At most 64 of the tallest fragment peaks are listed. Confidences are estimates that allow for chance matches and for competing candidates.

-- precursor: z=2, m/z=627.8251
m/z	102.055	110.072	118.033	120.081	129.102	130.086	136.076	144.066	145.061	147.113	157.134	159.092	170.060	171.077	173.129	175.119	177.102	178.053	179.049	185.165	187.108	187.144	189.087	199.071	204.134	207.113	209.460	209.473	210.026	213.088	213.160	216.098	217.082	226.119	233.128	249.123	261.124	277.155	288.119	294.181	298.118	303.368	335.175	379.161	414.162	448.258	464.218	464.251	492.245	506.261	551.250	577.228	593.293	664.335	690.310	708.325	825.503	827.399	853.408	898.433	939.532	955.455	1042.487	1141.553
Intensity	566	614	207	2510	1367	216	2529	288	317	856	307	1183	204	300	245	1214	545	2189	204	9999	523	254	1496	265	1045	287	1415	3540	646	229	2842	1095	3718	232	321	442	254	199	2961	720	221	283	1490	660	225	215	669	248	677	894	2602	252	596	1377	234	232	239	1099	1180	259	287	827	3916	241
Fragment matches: {"y(1)": 147.113, "y(2)": 204.134, "y(3)": 335.175, "y(4)": 464.218, "y(5)": 551.250, "y(6)": 664.335, "y(7)": 827.399, "y(8)": 898.433, "y(9)": 955.455, "y(10)": 1042.487, "y(11)": 1141.553, "b(2)": 213.160, "y(1)-H2O": 129.102, "y(1)-NH3": 130.086, "y(2)-NH3": 187.108, "a(2)": 185.165, "int(SG)": 145.061, "int(SE-CO)": 189.087, "int(SE-H2O)": 199.071, "int(SGA)": 216.098, "int(SE)": 217.082, "int(YL)": 277.155, "int(SGAY)": 379.161, "imm E": 102.055, "imm Y": 136.076}
Leading candidate: LVSGAYLSEMGK (99%)
Elemental formula: C55H91N13O18S
Mass error: +2.4 ppm
Share of listed intensity explained: 60%
Backbone bonds with an ion: 11 of 11
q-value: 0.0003
Precursor neutral mass: 1253.636 Da
Residues whose order the peaks leave open: none

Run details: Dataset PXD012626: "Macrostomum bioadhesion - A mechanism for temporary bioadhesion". Species of origin: Macrostomum lignano. The sample: strain: DV1; material: tail tissue; extract: deglycosylated. Protease for the digest: trypsin. Mass spectrometer Q Exactive, fragmentation HCD.